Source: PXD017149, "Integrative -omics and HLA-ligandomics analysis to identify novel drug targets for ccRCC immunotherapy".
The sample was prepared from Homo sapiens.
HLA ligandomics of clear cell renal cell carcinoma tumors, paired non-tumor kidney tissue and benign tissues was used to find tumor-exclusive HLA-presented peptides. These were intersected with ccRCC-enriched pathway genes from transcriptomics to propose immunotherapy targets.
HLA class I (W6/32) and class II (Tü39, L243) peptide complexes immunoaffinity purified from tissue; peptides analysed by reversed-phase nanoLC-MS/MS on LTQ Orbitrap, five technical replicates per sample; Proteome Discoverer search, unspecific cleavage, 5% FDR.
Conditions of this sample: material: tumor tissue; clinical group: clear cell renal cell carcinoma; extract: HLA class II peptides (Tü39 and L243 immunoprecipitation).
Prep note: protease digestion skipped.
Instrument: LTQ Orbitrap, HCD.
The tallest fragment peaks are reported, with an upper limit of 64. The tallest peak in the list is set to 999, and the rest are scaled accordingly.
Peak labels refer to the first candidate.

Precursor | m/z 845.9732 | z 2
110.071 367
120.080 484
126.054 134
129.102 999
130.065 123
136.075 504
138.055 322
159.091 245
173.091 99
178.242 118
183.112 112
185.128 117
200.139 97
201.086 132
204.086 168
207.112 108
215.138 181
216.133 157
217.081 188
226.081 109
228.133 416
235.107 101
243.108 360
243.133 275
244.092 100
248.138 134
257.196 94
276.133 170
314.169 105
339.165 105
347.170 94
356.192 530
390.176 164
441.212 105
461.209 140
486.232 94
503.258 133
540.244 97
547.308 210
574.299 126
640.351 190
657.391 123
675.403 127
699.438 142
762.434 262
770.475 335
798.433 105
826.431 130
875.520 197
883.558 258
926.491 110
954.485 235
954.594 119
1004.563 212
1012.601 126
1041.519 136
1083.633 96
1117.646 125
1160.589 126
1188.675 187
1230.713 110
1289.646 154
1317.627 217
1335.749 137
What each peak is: y5 at 547.308, y6 +K at 675.403, y7 +S at 762.434, y8 +L at 875.520, y9 +E at 1004.563, y10 +L at 1117.646, y11 +A at 1188.675, y12 +F at 1335.749, b2 +IN at 228.133, b3 +Q at 356.192, b4 +F at 503.258, b5 +A at 574.299, y2-H2O at 217.081, y6-H2O at 657.391, b3-NH3 at 339.165, b4-NH3 at 486.232, a2 at 200.139, internal-ALE at 314.169, internal-QFA at 347.170, internal-NQF at 390.176, immonium F at 120.080
Top candidate: INQFALELSKKLAES
Estimated confidence: 0.99
Molecular formula: C76H127N19O24; Mass error: +1.0 ppm; Matched intensity: 34%; Protein: Serpin B10 (SERPINB10, P48595); Position in protein: 8-22; Neutral mass: 1689.932 Da; Order not fixed by the main ion series: I1-N2, K11-S15